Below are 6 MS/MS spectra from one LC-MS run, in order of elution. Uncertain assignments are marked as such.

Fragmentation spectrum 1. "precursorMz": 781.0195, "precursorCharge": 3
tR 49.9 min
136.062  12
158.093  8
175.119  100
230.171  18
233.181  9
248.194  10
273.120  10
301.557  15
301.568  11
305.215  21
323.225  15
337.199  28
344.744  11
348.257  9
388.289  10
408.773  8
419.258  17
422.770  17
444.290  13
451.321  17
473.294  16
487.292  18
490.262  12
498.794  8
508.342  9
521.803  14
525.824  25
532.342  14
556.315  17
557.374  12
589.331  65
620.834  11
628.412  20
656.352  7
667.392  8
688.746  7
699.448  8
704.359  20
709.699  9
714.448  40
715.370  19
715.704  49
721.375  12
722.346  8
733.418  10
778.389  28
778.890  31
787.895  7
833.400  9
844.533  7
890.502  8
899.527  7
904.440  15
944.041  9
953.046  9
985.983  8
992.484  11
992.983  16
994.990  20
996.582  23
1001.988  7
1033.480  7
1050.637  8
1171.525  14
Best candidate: [+304.2071]-RLAAQES[+79.9663]S[+79.9663]EAEDVTVDR selected as M+1
How sure: confident
Other possibilities: none
Formula: C83[13C]7H153N25[15N]2O41P2
Bond coverage: 10 of 16
Explained peaks:
136.062  12 [?]
158.093  8 [y1-NH3]
175.119  100 [y1]
230.171  18 [?]
233.181  9 [?]
248.194  10 [?]
273.120  10 [y2-NH3]
301.557  15 [?]
301.568  11 [?]
305.215  21 [whole tag]
323.225  15 [b3 2+]
337.199  28 [?]
344.744  11 [?]
348.257  9 [?]
388.289  10 [?]
408.773  8 [?]
419.258  17 [?]
422.770  17 [b5 2+]
444.290  13 [?]
451.321  17 [?]
473.294  16 [?]
487.292  18 [b6 2+]
490.262  12 [y4]
498.794  8 [?]
508.342  9 [?]
521.803  14 [b7-H3PO4 2+]
525.824  25 [?]
532.342  14 [?]
556.315  17 [?]
557.374  12 [b2-NH3]
589.331  65 [y5]
620.834  11 [?]
628.412  20 [b3-NH3]
656.352  7 [?]
667.392  8 [?]
688.746  7 [?]
699.448  8 [b4-NH3]
704.359  20 [y6]
709.699  9 [?]
714.448  40 [?]
715.370  19 [?]
715.704  49 [?]
721.375  12 [?]
722.346  8 [?]
733.418  10 [?]
778.389  28 [?]
778.890  31 [?]
787.895  7 [?]
833.400  9 [y7]
844.533  7 [b5]
890.502  8 [?]
899.527  7 [?]
904.440  15 [y8]
944.041  9 [?]
953.046  9 [?]
985.983  8 [?]
992.484  11 [?]
992.983  16 [?]
994.990  20 [?]
996.582  23 [?]
1001.988  7 [?]
1033.480  7 [y9]
1050.637  8 [?]
1171.525  14 [?]

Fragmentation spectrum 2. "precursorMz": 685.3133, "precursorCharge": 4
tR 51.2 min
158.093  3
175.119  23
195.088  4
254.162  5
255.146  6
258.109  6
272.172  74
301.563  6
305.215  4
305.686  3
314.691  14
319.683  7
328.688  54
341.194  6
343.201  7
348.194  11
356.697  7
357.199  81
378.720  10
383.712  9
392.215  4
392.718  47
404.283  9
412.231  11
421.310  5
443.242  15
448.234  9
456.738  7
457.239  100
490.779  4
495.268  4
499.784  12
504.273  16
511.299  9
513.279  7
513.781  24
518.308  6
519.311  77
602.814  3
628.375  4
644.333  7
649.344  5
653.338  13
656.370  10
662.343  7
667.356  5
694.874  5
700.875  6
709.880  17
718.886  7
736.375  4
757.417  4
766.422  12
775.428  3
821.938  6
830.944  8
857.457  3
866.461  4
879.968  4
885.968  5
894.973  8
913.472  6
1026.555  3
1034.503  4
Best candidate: [+304.2071]-VDHGAEIIT[+79.9663]QS[+79.9663]PSRSSVAS[+79.9663]PR
How sure: possible
Other possibilities: [+304.2071]-VDHGAEIITQS[+79.9663]PSRSS[+79.9663]VAS[+79.9663]PR - unlikely; [+304.2071]-VDHGAEIITQS[+79.9663]PSRS[+79.9663]SVAS[+79.9663]PR - unlikely; [+304.2071]-VDHGAEIITQS[+79.9663]PS[+79.9663]RSSVAS[+79.9663]PR - unlikely
Explained peaks under the best match:
158.093  3 [y1-NH3]
175.119  23 [y1]
195.088  4 [internal HG]
254.162  5 [y2-H2O]
255.146  6 [y2-NH3]
258.109  6 [internal GAE]
272.172  74 [y2]
301.563  6 [?]
305.215  4 [whole tag]
305.686  3 [?]
314.691  14 [?]
319.683  7 [b3-H2O 2+]
328.688  54 [b3 2+]
341.194  6 [y3-H3PO4]
343.201  7 [?]
348.194  11 [b4-H2O 2+]
356.697  7 [?]
357.199  81 [b4 2+]
378.720  10 [?]
383.712  9 [b5-H2O 2+]
392.215  4 [?]
392.718  47 [b5 2+]
404.283  9 [b1]
412.231  11 [y4-H3PO4]
421.310  5 [?]
443.242  15 [?]
448.234  9 [b6-H2O 2+]
456.738  7 [?]
457.239  100 [b6 2+]
490.779  4 [?]
495.268  4 [?]
499.784  12 [?]
504.273  16 [?]
511.299  9 [y5-H3PO4]
513.279  7 [y10-H3PO4 2+]
513.781  24 [b7 2+]
518.308  6 [?]
519.311  77 [b2]
602.814  3 [?]
628.375  4 [a3]
644.333  7 [?]
649.344  5 [?]
653.338  13 [?]
656.370  10 [b3]
662.343  7 [?]
667.356  5 [?]
694.874  5 [?]
700.875  6 [?]
709.880  17 [?]
718.886  7 [?]
736.375  4 [?]
757.417  4 [?]
766.422  12 [b5-H2O]
775.428  3 [?]
821.938  6 [?]
830.944  8 [?]
857.457  3 [?]
866.461  4 [?]
879.968  4 [?]
885.968  5 [?]
894.973  8 [?]
913.472  6 [b6]
1026.555  3 [b7]
1034.503  4 [?]

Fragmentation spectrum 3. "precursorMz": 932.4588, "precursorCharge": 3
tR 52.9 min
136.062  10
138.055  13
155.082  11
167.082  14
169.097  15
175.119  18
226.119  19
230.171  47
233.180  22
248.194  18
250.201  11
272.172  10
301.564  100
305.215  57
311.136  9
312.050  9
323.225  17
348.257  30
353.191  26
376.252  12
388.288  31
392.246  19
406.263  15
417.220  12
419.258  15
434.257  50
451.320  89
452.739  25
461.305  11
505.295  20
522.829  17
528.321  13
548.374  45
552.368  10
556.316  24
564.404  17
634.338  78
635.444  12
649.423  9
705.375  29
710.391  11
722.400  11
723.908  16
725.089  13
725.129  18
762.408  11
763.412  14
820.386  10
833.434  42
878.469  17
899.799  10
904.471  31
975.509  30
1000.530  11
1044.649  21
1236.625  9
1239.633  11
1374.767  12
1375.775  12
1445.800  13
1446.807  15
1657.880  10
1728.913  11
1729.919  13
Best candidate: [+304.2071]-EAEAQAAM[+15.9949]EANSEGS[+79.9663]LTRPK[+304.2071] selected as M+1
How sure: likely
Other possibilities: [+304.2071]-EAEAQAAM[+15.9949]EANSEGSLT[+79.9663]RPK[+304.2071] selected as M+1 - unlikely
Explained peaks under the best match:
136.062  10 [?]
138.055  13 [?]
155.082  11 [?]
167.082  14 [?]
169.097  15 [?]
175.119  18 [?]
226.119  19 [?]
230.171  47 [?]
233.180  22 [?]
248.194  18 [?]
250.201  11 [?]
272.172  10 [?]
301.564  100 [?]
305.215  57 [whole tag]
311.136  9 [?]
312.050  9 [?]
323.225  17 [?]
348.257  30 [?]
353.191  26 [?]
376.252  12 [?]
388.288  31 [?]
392.246  19 [?]
406.263  15 [a1]
417.220  12 [?]
419.258  15 [?]
434.257  50 [b1]
451.320  89 [y1]
452.739  25 [?]
461.305  11 [?]
505.295  20 [b2]
522.829  17 [y7-H3PO4 2+]
528.321  13 [?]
548.374  45 [y2]
552.368  10 [?]
556.316  24 [?]
564.404  17 [?]
634.338  78 [b3]
635.444  12 [?]
649.423  9 [?]
705.375  29 [b4]
710.391  11 [?]
722.400  11 [?]
723.908  16 [?]
725.089  13 [?]
725.129  18 [?]
762.408  11 [?]
763.412  14 [?]
820.386  10 [?]
833.434  42 [b5]
878.469  17 [?]
899.799  10 [?]
904.471  31 [b6]
975.509  30 [b7]
1000.530  11 [?]
1044.649  21 [y7-H3PO4]
1236.625  9 [?]
1239.633  11 [?]
1374.767  12 [y10-H3PO4]
1375.775  12 [y10-H3PO4 isotope]
1445.800  13 [y11-H3PO4]
1446.807  15 [y11-H3PO4 isotope]
1657.880  10 [?]
1728.913  11 [?]
1729.919  13 [?]

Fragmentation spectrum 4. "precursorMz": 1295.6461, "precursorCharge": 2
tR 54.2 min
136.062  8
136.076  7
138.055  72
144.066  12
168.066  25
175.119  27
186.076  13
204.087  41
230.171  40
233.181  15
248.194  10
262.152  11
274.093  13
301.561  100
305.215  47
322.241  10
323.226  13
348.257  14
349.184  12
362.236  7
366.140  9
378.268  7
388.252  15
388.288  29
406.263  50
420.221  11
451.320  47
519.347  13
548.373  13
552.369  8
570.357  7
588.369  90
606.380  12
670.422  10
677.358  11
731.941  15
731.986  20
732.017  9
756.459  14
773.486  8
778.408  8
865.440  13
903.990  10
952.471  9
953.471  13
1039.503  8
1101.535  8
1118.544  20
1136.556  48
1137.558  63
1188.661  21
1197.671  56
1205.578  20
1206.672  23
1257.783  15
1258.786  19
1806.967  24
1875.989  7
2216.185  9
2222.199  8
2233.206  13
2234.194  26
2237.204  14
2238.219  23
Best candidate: [+304.2071]-TLS[+79.9663]PAK[+304.2071]S[+79.9663]PSSSTGSIASSR selected as M+1
How sure: confident
Other possibilities: none
Formula: C90[13C]14H181N25[15N]4O42P2
Bond coverage: 12 of 18
Explained peaks:
136.062  8 [?]
136.076  7 [?]
138.055  72 [?]
144.066  12 [?]
168.066  25 [?]
175.119  27 [y1]
186.076  13 [?]
204.087  41 [?]
230.171  40 [?]
233.181  15 [?]
248.194  10 [?]
262.152  11 [y2]
274.093  13 [?]
301.561  100 [?]
305.215  47 [whole tag]
322.241  10 [?]
323.226  13 [?]
348.257  14 [?]
349.184  12 [y3]
362.236  7 [?]
366.140  9 [?]
378.268  7 [a1]
388.252  15 [?]
388.288  29 [?]
406.263  50 [b1]
420.221  11 [y4]
451.320  47 [?]
519.347  13 [b2]
548.373  13 [?]
552.369  8 [?]
570.357  7 [?]
588.369  90 [b3-H3PO4]
606.380  12 [?]
670.422  10 [?]
677.358  11 [y7]
731.941  15 [?]
731.986  20 [?]
732.017  9 [?]
756.459  14 [b5-H3PO4]
773.486  8 [?]
778.408  8 [y8]
865.440  13 [y9]
903.990  10 [?]
952.471  9 [y10]
953.471  13 [y10 isotope]
1039.503  8 [y11]
1101.535  8 [?]
1118.544  20 [y12-H2O]
1136.556  48 [y12]
1137.558  63 [y12 isotope]
1188.661  21 [?]
1197.671  56 [?]
1205.578  20 [y13-H3PO4]
1206.672  23 [?]
1257.783  15 [?]
1258.786  19 [?]
1806.967  24 [?]
1875.989  7 [?]
2216.185  9 [?]
2222.199  8 [?]
2233.206  13 [?]
2234.194  26 [?]
2237.204  14 [?]
2238.219  23 [?]

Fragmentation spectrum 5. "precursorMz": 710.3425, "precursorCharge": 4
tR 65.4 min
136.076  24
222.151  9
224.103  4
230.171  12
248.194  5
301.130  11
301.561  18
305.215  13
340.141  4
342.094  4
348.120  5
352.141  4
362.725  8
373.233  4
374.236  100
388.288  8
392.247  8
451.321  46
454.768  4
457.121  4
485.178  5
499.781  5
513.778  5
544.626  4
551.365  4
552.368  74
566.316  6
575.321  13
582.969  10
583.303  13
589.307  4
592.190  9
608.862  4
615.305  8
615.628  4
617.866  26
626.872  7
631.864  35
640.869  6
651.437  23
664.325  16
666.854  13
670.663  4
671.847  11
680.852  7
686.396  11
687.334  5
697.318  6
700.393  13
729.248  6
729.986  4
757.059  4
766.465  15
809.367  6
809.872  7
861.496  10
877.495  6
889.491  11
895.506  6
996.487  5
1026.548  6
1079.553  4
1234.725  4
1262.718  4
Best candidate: [+304.2071]-S[+79.9663]PPRPSPGSLHYS[+79.9663]DEDVTK[+304.2071] selected as M+1
How sure: likely
Other possibilities: [+304.2071]-S[+79.9663]PPRPSPGSLHY[+79.9663]SDEDVTK[+304.2071] selected as M+1 - unlikely; [+304.2071]-SPPRPS[+79.9663]PGSLHYS[+79.9663]DEDVTK[+304.2071] selected as M+1 - unlikely
Explained peaks under the best match:
136.076  24 [immonium Y]
222.151  9 [?]
224.103  4 [?]
230.171  12 [?]
248.194  5 [?]
301.130  11 [internal HY]
301.561  18 [?]
305.215  13 [whole tag]
340.141  4 [?]
342.094  4 [?]
348.120  5 [?]
352.141  4 [?]
362.725  8 [b4-H3PO4 2+]
373.233  4 [?]
374.236  100 [?]
388.288  8 [?]
392.247  8 [?]
451.321  46 [y1]
454.768  4 [b6-H3PO4 2+]
457.121  4 [?]
485.178  5 [?]
499.781  5 [?]
513.778  5 [?]
544.626  4 [?]
551.365  4 [?]
552.368  74 [y2]
566.316  6 [?]
575.321  13 [b9-H3PO4 2+]
582.969  10 [?]
583.303  13 [?]
589.307  4 [?]
592.190  9 [?]
608.862  4 [?]
615.305  8 [b9-H2O 2+]
615.628  4 [?]
617.866  26 [?]
626.872  7 [?]
631.864  35 [b10-H3PO4 2+]
640.869  6 [?]
651.437  23 [y3]
664.325  16 [?]
666.854  13 [?]
670.663  4 [?]
671.847  11 [b10-H2O 2+]
680.852  7 [b10 2+]
686.396  11 [?]
687.334  5 [?]
697.318  6 [?]
700.393  13 [b11-H3PO4 2+]
729.248  6 [?]
729.986  4 [?]
757.059  4 [?]
766.465  15 [y4]
809.367  6 [?]
809.872  7 [?]
861.496  10 [?]
877.495  6 [y5-H2O]
889.491  11 [?]
895.506  6 [y5]
996.487  5 [?]
1026.548  6 [?]
1079.553  4 [y7-H3PO4]
1234.725  4 [?]
1262.718  4 [b10-H3PO4]

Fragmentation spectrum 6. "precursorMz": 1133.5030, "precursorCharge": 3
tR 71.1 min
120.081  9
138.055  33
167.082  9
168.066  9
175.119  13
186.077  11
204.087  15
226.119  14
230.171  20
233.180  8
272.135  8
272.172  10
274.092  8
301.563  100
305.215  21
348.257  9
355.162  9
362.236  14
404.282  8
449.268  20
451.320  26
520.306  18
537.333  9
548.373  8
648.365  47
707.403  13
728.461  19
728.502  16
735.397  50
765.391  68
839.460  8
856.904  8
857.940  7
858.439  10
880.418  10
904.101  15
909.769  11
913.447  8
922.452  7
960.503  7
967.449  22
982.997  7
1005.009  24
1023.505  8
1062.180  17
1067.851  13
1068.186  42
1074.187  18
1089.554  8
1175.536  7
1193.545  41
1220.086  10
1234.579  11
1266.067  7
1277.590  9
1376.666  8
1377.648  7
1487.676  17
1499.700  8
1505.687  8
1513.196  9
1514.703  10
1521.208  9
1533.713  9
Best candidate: [+304.2071]-GSAQSPQETGEIS[+79.9663]RPQS[+79.9663]PESDRDIFGAS selected as M+1
How sure: possible
Other possibilities: [+304.2071]-GSAQSPQET[+79.9663]GEISRPQS[+79.9663]PESDRDIFGAS selected as M+1 - possible
Explained peaks under the best match:
120.081  9 [immonium F]
138.055  33 [?]
167.082  9 [?]
168.066  9 [?]
175.119  13 [?]
186.077  11 [?]
204.087  15 [?]
226.119  14 [?]
230.171  20 [?]
233.180  8 [?]
272.135  8 [?]
272.172  10 [?]
274.092  8 [?]
301.563  100 [?]
305.215  21 [whole tag]
348.257  9 [?]
355.162  9 [internal PQE]
362.236  14 [b1]
404.282  8 [?]
449.268  20 [b2]
451.320  26 [?]
520.306  18 [b3]
537.333  9 [?]
548.373  8 [?]
648.365  47 [b4]
707.403  13 [a5]
728.461  19 [?]
728.502  16 [?]
735.397  50 [b5]
765.391  68 [y7]
839.460  8 [?]
856.904  8 [?]
857.940  7 [b14-H3PO4 2+]
858.439  10 [b14-H3PO4 2+ isotope]
880.418  10 [y8]
904.101  15 [?]
909.769  11 [?]
913.447  8 [?]
922.452  7 [?]
960.503  7 [b7]
967.449  22 [y9]
982.997  7 [?]
1005.009  24 [?]
1023.505  8 [?]
1062.180  17 [?]
1067.851  13 [?]
1068.186  42 [?]
1074.187  18 [?]
1089.554  8 [b8]
1175.536  7 [y11-H2O]
1193.545  41 [y11]
1220.086  10 [?]
1234.579  11 [?]
1266.067  7 [?]
1277.590  9 [?]
1376.666  8 [b11]
1377.648  7 [?]
1487.676  17 [y14-H3PO4]
1499.700  8 [?]
1505.687  8 [?]
1513.196  9 [?]
1514.703  10 [?]
1521.208  9 [?]
1533.713  9 [b25-H3PO4 2+]

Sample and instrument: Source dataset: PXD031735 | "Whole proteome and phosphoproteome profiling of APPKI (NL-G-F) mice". The sample analysed here came from Mus musculus. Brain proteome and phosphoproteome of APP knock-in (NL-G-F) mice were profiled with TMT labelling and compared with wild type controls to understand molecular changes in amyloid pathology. Brains lysed, digested, labeled with 16 TMT tags and pooled; basic pH RP fractionation, 95% phosphopeptide enrichment and 5% whole proteome; nano-LC 2.5 h (proteome) or 4 h (phospho) gradient on Q Exactive HF. For digestion, trypsin was used. Fragment spectra were generated by HCD and measured on Q Exactive HF.